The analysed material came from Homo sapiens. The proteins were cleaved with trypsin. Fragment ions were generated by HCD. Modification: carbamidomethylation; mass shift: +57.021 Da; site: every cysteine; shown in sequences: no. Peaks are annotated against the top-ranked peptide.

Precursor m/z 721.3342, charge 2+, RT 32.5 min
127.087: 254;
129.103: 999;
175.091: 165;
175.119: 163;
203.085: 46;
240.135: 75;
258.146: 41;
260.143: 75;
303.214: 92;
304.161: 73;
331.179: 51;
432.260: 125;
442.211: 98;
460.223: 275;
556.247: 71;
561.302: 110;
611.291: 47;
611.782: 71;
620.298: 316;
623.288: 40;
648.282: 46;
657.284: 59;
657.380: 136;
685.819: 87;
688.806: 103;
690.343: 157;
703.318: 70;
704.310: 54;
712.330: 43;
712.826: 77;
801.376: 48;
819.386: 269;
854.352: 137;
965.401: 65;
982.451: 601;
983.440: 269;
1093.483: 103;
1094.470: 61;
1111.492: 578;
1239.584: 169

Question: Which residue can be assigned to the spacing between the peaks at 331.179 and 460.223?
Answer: Gap: 129.044 | Match: glutamate (E) | Residue mass: 129.043

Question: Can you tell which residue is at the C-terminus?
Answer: Lysine, K.

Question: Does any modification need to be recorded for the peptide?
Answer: No modification to report.

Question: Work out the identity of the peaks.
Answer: 303.214: y2, 432.260: y3, 561.302: y4, 690.343: y5, 819.386: y6, 982.451: y7, 1111.492: y8, 556.247: y8(2+), 1239.584: y9, 620.298: y9(2+), 685.819: y10(2+), 203.085: b2, 331.179: b3, 460.223: b4, 623.288: b5, 648.282: b10(2+), 129.103: y1-H2O, 801.376: y6-H2O, 1093.483: y8-H2O, 1094.470: y8-NH3, 611.291: y9-H2O(2+), 611.782: y9-NH3(2+), 442.211: b4-H2O, 175.091: a2, 712.330: precursor-H2O(2+), 712.826: precursor-NH3(2+), 240.135: int(KE-H2O), 258.146: int(KE), 260.143: int(MK)

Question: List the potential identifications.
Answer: AMKEYEEEERK
Confidence: 99%

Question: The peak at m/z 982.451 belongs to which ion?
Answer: That's y7 at m/z 982.451, in other words the last 7 residues (YEEEERK), charge 1+.